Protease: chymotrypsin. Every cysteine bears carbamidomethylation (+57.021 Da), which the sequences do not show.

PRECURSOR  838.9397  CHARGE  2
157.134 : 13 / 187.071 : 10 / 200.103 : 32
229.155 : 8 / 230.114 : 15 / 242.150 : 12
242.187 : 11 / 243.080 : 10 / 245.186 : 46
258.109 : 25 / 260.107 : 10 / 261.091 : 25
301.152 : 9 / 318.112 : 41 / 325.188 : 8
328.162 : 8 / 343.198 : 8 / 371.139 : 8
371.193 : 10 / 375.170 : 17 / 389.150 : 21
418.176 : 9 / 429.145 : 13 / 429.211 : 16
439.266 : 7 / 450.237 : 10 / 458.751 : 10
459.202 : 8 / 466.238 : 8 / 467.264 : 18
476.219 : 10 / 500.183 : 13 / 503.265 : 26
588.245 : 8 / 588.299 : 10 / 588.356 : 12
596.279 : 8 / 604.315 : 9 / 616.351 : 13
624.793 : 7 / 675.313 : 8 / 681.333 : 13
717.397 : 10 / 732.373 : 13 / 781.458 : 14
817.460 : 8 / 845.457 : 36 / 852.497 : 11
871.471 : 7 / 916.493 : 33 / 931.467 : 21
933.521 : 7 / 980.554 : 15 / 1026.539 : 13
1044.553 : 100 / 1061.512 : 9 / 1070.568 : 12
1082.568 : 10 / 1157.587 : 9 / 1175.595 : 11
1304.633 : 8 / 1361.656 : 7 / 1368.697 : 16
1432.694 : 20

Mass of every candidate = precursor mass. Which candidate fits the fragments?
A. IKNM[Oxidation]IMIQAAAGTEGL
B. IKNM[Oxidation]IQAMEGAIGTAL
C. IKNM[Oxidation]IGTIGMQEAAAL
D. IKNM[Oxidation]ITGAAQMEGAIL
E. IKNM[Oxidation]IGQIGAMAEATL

D fits best.

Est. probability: 99%
Explained peaks: 187.071 internal EG | 200.103 internal AQ | 230.114 internal TGA | 242.150 internal GAI | 242.187 b2 | 243.080 internal ME-H2O | 245.186 y2 | 258.109 internal EGA | 260.107 internal QM | 261.091 internal ME | 301.152 internal TGAA | 318.112 internal MEG | 328.162 internal GAAQ | 343.198 internal ITGA | 371.139 internal QME-H2O | 371.193 internal EGAI | 375.170 internal NM[Oxidation]I | 389.150 internal QME | 439.266 b4-CH4SO | 450.237 b9-NH3^2 | 458.751 b9^2 | 476.219 internal NM[Oxidation]IT | 503.265 b4 | 588.299 b11^2 | 588.356 a5 | 616.351 b5 | 681.333 b13^2 | 717.397 b6 | 781.458 b8-CH4SO | 817.460 a8 | 845.457 b8 | 852.497 b9-CH4SO | 916.493 b9 | 980.554 b10-CH4SO | 1026.539 b10-H2O | 1044.553 b10 | 1157.587 b11-H2O | 1175.595 b11 | 1304.633 b12 | 1361.656 b13 | 1368.697 b14-CH4SO | 1432.694 b14